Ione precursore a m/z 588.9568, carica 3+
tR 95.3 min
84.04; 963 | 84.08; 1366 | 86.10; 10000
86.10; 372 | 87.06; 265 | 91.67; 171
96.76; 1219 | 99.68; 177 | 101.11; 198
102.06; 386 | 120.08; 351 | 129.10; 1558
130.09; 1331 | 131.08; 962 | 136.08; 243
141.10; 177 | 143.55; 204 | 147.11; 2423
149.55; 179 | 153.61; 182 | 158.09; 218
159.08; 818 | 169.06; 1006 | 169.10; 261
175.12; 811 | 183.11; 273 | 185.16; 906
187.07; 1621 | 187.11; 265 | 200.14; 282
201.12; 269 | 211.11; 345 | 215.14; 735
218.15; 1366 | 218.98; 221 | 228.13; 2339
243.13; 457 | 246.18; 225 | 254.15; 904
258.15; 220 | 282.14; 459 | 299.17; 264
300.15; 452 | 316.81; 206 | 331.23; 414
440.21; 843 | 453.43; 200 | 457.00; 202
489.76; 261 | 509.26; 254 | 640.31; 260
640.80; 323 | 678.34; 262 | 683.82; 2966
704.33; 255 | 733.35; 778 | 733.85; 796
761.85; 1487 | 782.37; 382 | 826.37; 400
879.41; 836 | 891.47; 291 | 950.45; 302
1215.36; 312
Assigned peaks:
147.11,y1 +K
218.15,y2 +A
331.23,y3 +I
891.47,y8
489.76,y9^2 +S
640.31,y12^2 +ADD
683.82,y13^2 +S
733.35,y14^2 +V
187.07,b2 +EG
300.15,b3 +L
129.10,y1-18
130.09,y1-17
200.14,y2-18
201.12,y2-17
169.06,b2-18
282.14,b3-18
102.06,a1
159.08,a2
169.10,int. VS-18
187.11,int. VS
84.04,Imm-E-18
84.08,Imm-K-17
86.10,Imm-L/I
101.11,Imm-K
733.85,y14^2 13C
Top hit: EGLVSADDSSTKEDIAK [confident, 99%]
Chemical formula: C72H121N19O32; Calculated mass: 1763.8425 Da; Mass error: +3.4 ppm; Matched intensity: 62%; Protein match: Heat shock protein 75 kDa, mitochondrial (TRIADDRAFT_25786, B3RX84); Location: 379-395; Precursor neutral mass: 1763.849 Da; Stretches of unproven order: E1-G2, A6-D8, S10-D14

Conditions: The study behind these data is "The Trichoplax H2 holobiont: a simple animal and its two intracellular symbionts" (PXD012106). Origin (species): Trichoplax sp. H2. Sample details: material: whole animals. The proteins were cleaved with trypsin. The mass spectrometer used was Q Exactive, with HCD as the fragmentation method.